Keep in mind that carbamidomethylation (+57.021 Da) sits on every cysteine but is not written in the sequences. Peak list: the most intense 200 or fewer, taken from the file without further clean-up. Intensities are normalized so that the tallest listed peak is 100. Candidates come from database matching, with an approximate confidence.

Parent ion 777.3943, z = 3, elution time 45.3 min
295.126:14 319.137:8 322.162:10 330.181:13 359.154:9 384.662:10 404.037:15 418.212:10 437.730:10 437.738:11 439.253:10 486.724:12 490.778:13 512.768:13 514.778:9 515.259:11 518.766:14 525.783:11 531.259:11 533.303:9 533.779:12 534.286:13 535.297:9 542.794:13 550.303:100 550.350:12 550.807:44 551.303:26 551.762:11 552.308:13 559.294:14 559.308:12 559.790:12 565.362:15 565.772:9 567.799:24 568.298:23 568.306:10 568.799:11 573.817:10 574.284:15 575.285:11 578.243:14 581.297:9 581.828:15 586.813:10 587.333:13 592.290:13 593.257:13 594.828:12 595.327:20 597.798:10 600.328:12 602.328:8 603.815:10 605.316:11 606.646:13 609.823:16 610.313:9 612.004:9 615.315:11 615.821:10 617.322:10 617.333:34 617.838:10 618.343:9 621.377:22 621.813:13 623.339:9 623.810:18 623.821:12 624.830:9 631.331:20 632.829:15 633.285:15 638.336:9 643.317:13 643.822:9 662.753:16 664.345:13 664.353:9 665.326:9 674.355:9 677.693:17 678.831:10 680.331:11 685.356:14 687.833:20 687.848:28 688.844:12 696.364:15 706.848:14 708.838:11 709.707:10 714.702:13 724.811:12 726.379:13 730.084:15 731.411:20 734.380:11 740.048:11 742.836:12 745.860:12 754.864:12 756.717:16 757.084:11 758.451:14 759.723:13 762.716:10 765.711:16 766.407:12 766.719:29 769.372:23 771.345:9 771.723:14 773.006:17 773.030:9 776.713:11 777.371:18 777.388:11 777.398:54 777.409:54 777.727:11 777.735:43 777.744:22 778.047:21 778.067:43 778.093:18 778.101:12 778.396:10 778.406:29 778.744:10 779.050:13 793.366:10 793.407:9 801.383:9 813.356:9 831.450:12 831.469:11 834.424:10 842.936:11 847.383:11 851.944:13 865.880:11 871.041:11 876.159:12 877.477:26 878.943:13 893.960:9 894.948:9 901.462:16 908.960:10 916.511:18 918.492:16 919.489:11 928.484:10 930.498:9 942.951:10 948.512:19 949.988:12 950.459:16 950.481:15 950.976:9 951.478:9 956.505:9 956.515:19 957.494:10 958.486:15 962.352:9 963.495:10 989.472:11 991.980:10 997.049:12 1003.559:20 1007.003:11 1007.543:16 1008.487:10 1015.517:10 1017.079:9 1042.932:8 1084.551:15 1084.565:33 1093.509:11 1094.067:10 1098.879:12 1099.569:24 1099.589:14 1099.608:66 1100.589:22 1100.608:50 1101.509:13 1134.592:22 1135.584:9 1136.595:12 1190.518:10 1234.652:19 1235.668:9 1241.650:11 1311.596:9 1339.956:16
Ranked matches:
  [Gln->pyro-Glu]-QRLHEVQDTGVQYFITTSPK, probability 0.90
PTMs: cyclisation to pyroglutamate on the N-terminus | Formula: C104H160N28O33 | Monoisotopic mass: 2329.1703 Da | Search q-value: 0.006 | From protein: Dihydromethanophenazine:CoB--CoM heterodisulfide reductase subunit D (NEF87_000687, A0ABY6HLL8) | Protein positions: 338-357 | Species: Candidatus Lokiarchaeum | Residues the ladder does not order: Q1-Q7, T9-G10, F14-I15, T17-K20
Ions assigned: 533.303 y5 | 956.515 y8 | 1084.565 y9 | 542.794 y9++ | 437.738 b7++ | 989.472 b8 | 574.284 b10++ | 623.810 b11++ | 687.848 b12++ | 769.372 b13++ | 949.988 b16++ | 533.779 y9-H2O++ | 534.286 y9-NH3++ | 486.724 b8-NH3++ | 565.772 b10-NH3++ | 615.315 b11-NH3++ | 678.831 b12-H2O++ | 991.980 b17-NH3++ | 771.723 precursor-NH3+++ | 777.409 precursor+++ | 615.821 b11-NH3++ iso1 | 777.744 precursor+++ iso1

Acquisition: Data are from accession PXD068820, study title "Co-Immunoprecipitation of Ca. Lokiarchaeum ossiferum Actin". This sample is of Candidatus Lokiarchaeum ossiferum origin. Enzyme: trypsin. MS/MS acquired on timsTOF HT.